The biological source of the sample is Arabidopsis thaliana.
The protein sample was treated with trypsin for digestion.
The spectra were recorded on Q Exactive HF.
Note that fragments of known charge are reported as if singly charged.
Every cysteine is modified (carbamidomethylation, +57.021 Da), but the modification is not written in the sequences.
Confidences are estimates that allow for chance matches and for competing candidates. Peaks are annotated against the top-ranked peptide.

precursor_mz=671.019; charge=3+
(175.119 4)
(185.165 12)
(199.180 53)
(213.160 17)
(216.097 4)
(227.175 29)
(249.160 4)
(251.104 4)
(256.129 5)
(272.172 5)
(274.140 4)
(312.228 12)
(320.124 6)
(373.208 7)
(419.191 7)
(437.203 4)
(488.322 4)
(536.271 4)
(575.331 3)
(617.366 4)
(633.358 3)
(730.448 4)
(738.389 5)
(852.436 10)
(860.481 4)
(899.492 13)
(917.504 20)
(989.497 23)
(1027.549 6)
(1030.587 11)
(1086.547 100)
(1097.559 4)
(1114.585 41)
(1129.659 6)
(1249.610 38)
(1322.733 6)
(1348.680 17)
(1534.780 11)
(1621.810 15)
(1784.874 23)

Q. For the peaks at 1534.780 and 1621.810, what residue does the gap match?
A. A difference of 87.030 is observed; it matches serine (S), residue mass 87.032.

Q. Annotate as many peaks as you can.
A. [(175.119, "y(1)"), (272.172, "y(2)"), (575.331, "y(5)"), (738.389, "y(6)"), (852.436, "y(7)"), (989.497, "y(8)"), (1086.547, "y(9)"), (1249.610, "y(10)"), (1348.680, "y(11)"), (1534.780, "y(13)"), (1621.810, "y(14)"), (1784.874, "y(15)"), (227.175, "b(2)"), (199.180, "a(2)"), (251.104, "int. YS"), (256.129, "int. SSV-H2O"), (274.140, "int. SSV"), (373.208, "int. SSVV"), (437.203, "int. YSSV")]

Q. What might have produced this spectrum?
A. ILYSSVVYPHNYGFVPR
Confidence: high

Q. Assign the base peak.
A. Ion y(9) is the peak at m/z 1086.547: the last 9 residues (PHNYGFVPR), charge 1+.

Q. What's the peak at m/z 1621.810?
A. m/z 1621.810 is labelled y(14), which refers to the last 14 residues (SSVVYPHNYGFVPR), charge 1+.

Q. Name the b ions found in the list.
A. b2.

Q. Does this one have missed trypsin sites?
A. None were missed.